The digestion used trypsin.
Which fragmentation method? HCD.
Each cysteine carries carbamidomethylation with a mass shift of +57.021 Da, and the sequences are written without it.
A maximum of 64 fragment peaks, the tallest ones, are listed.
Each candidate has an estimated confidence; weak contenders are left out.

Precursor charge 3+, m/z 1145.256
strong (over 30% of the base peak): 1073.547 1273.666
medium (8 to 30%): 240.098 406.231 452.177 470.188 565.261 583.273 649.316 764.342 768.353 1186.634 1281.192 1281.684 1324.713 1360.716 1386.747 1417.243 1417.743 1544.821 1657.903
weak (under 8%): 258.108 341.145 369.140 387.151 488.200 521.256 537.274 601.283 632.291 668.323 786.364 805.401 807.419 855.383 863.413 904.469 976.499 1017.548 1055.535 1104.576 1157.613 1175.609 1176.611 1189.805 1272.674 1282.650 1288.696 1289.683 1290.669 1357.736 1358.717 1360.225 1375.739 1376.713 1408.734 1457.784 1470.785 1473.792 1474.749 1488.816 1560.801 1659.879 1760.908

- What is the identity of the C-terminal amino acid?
  K, lysine.

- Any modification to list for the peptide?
  No, there is none to report.

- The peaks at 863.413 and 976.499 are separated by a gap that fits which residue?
  The gap amounts to 113.086; the matching residue is leucine or isoleucine (L/I) at residue mass 113.084.

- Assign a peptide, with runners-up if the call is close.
  EQETINASPIQQGGHSVISAISLPLVDQDGTTK (prob. 0.99)

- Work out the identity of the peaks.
  406.23 → y4+
521.26 → y5+
649.32 → y6+
764.34 → y7+
863.41 → y8+
976.50 → y9+
1073.55 → y10+
537.27 → y10++
1186.63 → y11+
1273.67 → y12+
1386.75 → y13+
1457.78 → y14+
1544.82 → y15+
1657.90 → y16+
1281.19 → y25++
1324.71 → y26++
1360.23 → y27++
1417.24 → y28++
1473.79 → y29++
258.11 → b2+
387.15 → b3+
488.20 → b4+
601.28 → b5+
786.36 → b7+
632.29 → y6-NH3+
1055.54 → y10-H2O+
1272.67 → y25-NH3++
1408.73 → y28-NH3++
240.10 → b2-H2O+
369.14 → b3-H2O+
470.19 → b4-H2O+
583.27 → b5-H2O+
768.35 → b7-H2O+
855.38 → b8-H2O+
668.32 → int(PLVDQD)
1281.68 → y25++ 13C
1360.72 → y27++ 13C
1417.74 → y28++ 13C

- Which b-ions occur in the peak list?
  b2, b3, b4, b5 and b7.